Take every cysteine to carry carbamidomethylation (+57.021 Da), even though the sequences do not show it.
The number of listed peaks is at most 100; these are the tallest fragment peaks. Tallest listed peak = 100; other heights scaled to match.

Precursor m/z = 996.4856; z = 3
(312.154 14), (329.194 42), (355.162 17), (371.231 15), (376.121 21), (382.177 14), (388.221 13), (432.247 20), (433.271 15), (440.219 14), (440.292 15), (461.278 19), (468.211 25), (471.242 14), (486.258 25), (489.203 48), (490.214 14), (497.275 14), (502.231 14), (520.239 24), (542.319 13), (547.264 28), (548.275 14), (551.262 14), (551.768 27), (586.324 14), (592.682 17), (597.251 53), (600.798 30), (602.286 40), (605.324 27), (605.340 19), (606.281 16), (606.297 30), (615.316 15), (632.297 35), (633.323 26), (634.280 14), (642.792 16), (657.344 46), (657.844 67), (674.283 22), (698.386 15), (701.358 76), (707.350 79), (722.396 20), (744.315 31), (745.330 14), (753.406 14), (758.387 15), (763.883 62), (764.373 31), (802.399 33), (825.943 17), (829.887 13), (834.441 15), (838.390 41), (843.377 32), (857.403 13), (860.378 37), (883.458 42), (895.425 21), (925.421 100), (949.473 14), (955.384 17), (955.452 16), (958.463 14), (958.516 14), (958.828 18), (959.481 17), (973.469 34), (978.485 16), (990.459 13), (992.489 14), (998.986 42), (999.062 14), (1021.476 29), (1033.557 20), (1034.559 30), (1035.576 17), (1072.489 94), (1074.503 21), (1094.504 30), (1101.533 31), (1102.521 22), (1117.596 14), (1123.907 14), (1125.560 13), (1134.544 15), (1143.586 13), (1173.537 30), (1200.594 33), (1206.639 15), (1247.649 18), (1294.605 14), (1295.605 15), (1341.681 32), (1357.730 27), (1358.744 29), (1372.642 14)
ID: unidentified
Observed mass: 2986.435 Da

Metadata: Material from Adineta vaga was analysed. The sample: material: whole animal soluble protein extract. Enzyme used for proteolysis: trypsin. Tandem mass spectra were obtained on timsTOF Pro.